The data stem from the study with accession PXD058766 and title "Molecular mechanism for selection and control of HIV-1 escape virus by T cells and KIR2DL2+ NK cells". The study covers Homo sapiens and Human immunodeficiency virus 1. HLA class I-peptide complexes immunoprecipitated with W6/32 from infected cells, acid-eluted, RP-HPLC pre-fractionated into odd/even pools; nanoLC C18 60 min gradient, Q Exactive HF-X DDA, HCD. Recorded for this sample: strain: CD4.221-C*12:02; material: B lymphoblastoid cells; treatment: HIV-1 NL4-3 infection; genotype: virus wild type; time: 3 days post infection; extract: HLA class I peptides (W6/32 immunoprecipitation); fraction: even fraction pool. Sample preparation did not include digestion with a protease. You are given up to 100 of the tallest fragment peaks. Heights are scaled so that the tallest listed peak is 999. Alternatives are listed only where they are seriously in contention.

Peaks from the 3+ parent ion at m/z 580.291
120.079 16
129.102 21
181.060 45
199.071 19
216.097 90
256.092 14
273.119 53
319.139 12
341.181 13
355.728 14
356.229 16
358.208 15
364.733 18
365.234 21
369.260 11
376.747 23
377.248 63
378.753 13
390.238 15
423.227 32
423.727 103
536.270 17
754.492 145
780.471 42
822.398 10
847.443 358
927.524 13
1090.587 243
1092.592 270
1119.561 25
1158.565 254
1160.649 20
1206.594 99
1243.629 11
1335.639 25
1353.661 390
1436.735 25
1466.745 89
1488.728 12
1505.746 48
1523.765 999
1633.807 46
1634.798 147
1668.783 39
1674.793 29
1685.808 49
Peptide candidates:
1. SQGIFSSRTFHRAASS, probability 0.90
Elemental formula: C74H115N25O24 | Monoisotopic mass: 1737.8547 Da | Matched intensity: 51% | Bonds covered: 6 of 15 | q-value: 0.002 | Protein match: Secretory carrier-associated membrane protein 2 (SCAMP2, O15127) | Location: 305-320
What each peak is: 120.079 is Imm-F | 199.071 is b2-NH3+ | 216.097 is b2+ | 256.092 is b3-NH3+ | 273.119 is b3+ | 1119.561 is y10+ | 1206.594 is y11+ | 1335.639 is y12-H2O+ | 1353.661 is y12+ | 1466.745 is y13+ | 1505.746 is y14-H2O+ | 1523.765 is y14+ | 1633.807 is b15+ | 1634.798 is y15-NH3+